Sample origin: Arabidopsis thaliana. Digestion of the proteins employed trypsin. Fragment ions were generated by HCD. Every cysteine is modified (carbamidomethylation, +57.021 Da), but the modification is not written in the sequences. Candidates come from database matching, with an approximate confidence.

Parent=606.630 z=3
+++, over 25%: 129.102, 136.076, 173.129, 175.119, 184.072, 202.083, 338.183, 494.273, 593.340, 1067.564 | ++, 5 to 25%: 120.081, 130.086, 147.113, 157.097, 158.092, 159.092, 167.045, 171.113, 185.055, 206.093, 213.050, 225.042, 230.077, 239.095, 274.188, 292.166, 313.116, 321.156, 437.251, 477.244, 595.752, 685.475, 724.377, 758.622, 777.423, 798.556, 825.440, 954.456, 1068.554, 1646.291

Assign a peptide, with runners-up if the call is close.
{"NDTEYKLETMVGVYR": 0.99}

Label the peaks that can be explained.
y1 175.119, y2 338.183, y3 437.251, y4 494.273, y5 593.340, y6 724.377, y7 825.440, y9 1067.564, b2 230.077, y1-NH3 158.092, y2-NH3 321.156, y4-NH3 477.244, b2-NH3 213.050, b3-H2O 313.116, a2 202.083, int. VG-CO 129.102, int. VG 157.097, int. YK 292.166, imm. Y 136.076

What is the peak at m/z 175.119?
The ion y1 accounts for m/z 175.119: the last residue (R), charge 1+.

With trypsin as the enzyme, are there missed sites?
1 left uncut: after K6.

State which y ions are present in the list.
y1, y2, y3, y4, y5, y6, y7 and y9.